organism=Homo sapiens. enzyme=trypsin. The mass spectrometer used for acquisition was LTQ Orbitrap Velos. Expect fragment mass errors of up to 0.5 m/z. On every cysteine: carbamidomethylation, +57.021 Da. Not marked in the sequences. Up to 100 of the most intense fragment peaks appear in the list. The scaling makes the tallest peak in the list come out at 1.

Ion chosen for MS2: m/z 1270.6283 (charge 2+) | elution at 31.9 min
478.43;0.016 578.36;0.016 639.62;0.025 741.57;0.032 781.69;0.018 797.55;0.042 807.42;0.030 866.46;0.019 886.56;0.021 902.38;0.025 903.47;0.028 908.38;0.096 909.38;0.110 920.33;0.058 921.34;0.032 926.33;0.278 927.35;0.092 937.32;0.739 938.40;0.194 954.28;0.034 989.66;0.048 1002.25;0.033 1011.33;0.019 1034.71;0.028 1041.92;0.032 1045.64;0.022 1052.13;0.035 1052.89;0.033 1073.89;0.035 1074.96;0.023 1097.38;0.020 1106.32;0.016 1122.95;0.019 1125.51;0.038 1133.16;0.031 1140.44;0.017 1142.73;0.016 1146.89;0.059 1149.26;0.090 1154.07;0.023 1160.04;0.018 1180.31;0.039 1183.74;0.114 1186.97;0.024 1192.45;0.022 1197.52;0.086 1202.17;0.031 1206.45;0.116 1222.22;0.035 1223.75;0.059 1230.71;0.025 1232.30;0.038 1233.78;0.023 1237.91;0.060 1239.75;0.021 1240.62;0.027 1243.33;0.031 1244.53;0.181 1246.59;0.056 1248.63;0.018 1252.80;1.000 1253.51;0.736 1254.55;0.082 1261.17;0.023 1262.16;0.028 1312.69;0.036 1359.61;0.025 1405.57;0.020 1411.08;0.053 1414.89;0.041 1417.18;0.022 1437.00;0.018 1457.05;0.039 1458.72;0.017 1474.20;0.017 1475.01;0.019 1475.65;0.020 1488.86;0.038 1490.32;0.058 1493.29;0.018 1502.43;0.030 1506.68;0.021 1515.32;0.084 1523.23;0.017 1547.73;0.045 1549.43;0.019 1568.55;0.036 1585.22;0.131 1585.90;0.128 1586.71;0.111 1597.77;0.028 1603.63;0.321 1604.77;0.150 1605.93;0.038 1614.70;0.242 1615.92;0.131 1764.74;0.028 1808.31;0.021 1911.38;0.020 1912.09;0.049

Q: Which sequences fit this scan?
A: ERHPGSFDVVHVKDANGNSFATR (99%)

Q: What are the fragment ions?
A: {"y9": 937.32, "b14": 1603.63, "b8": 926.33, "y15": 1614.70, "y9 isotope": 938.40, "b11-NH3": 1244.53, "b14 isotope": 1604.77, "y22++": 1206.45, "b22++": 1183.74, "b8-NH3": 909.38, "b8-H2O": 908.38, "b8 isotope": 927.35, "y22-H2O++ or y22-NH3++": 1197.52, "y9-NH3": 920.33, "y9-NH3 isotope": 921.34, "y15-NH3": 1597.77}

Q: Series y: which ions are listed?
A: y9, y15 and y22.

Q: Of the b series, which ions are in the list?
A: b8, b14 and b22.

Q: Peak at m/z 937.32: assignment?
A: m/z: 937.32 | Ion: y9 | Description: the last 9 residues (ANGNSFATR), charge 1+